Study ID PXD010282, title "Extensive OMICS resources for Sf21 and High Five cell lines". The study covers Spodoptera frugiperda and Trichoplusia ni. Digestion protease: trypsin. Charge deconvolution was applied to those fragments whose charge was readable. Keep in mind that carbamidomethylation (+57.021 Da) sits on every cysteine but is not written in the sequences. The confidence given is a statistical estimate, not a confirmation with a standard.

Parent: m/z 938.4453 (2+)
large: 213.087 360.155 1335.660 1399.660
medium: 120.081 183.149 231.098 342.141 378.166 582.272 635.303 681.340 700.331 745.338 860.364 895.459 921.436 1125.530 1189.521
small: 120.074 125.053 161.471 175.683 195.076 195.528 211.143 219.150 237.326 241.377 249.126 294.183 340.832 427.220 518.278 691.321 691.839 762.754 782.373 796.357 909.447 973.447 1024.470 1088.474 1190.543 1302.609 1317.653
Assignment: ETFVPLTDIDYPYM(+15.99)R, 99%
Mods: oxidation on M14
Molecular formula: C86H126N18O27S
Precursor mass error: -0.0 ppm
Matched intensity: 80%
Bond coverage: 10 of 14
Peak annotations:
1335.66  y11-CH4SO
1399.66  y11
360.16  b3-H2O
213.09  b2-H2O
120.08  imm. F
681.34  y5-CH4SO
378.17  b3
745.34  y5
1125.53  y9-CH4SO
1189.52  y9
231.10  b2
700.33  y11²⁺
582.27  y4
183.15  internal PL-CO
860.36  y6
427.22  internal PLTD
1088.47  y8
973.45  y7
909.45  y7-CH4SO
691.32  y11-H2O²⁺
211.14  internal PL
1024.47  y8-CH4SO
1302.61  y10
249.13  internal TF